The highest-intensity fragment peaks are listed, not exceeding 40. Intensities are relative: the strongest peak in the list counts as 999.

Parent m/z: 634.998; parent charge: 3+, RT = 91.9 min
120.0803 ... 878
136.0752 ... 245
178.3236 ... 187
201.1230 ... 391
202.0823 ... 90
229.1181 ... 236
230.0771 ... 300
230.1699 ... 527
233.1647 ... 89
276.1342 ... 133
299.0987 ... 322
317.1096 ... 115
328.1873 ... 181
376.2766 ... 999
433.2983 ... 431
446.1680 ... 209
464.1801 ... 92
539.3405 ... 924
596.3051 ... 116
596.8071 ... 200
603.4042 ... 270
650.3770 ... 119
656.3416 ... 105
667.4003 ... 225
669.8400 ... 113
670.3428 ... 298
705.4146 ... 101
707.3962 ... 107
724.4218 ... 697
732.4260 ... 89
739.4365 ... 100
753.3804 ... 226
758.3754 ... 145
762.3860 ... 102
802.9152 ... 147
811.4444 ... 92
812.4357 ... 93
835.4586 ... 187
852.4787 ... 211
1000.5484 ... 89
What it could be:
1. NDSFIVDLFQGQYK(tmt) - firm, 99%
Protein's organism: Homo sapiens
Peak identities: 376.2766 y1 | 539.3405 y2 | 120.0803 immonium F | 724.4218 y4 | 230.1699 whole tag | 201.1230 int. DL-CO | 299.0987 b3-H2O | 230.0771 b2 | 136.0752 immonium Y | 229.1181 int. DL | 667.4003 y3 | 852.4787 y5 | 446.1680 b4-H2O | 835.4586 y5-NH3 | 328.1873 int. IVD | 276.1342 int. FQ | 650.3770 y3-NH3 | 317.1096 b3 | 707.3962 y4-NH3 | 464.1801 b4 | 202.0823 a2

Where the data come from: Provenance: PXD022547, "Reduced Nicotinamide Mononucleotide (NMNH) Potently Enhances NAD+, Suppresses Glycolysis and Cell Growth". The specimen is from Homo sapiens. Sample conditions: material: cultured cells. Digestion enzyme: trypsin. The measurements used Orbitrap Fusion Lumos as the mass spectrometer and HCD for fragmentation.